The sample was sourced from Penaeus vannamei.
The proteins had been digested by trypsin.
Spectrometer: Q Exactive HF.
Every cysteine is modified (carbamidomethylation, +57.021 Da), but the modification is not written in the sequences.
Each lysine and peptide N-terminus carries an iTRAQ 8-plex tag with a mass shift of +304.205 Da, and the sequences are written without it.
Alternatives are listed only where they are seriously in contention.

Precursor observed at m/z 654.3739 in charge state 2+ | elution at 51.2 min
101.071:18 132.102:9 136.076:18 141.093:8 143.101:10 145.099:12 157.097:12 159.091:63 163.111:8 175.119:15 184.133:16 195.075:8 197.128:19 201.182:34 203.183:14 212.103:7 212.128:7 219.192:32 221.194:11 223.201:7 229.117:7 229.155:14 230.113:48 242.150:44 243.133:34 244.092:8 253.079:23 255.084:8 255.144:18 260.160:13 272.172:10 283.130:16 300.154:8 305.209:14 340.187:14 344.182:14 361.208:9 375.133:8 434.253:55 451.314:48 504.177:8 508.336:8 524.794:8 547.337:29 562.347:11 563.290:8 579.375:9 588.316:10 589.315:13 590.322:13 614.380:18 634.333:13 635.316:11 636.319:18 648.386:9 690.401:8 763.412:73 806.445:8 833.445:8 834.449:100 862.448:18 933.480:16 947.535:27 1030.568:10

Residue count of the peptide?
Its length is 9 residues.

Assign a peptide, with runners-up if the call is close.
- EITDAITQL: 0.99

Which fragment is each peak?
101.071 immonium Q
132.102 y1+
242.150 y2-H2O+
243.133 y2-NH3+
260.160 y2+
300.154 DAI internal
305.209 tag ion
344.182 y3-NH3+
361.208 y3+
434.253 b1+
547.337 b2+
648.386 b3+
763.412 b4+
834.449 b5+
947.535 b6+
1030.568 b7-H2O+

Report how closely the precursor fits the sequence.
The theoretical value, m/z 654.3716, yields a relative error of +3.5 ppm.

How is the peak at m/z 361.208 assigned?
Peak at m/z 361.208, assigned y3+: the last 3 residues (TQL), charge 1+.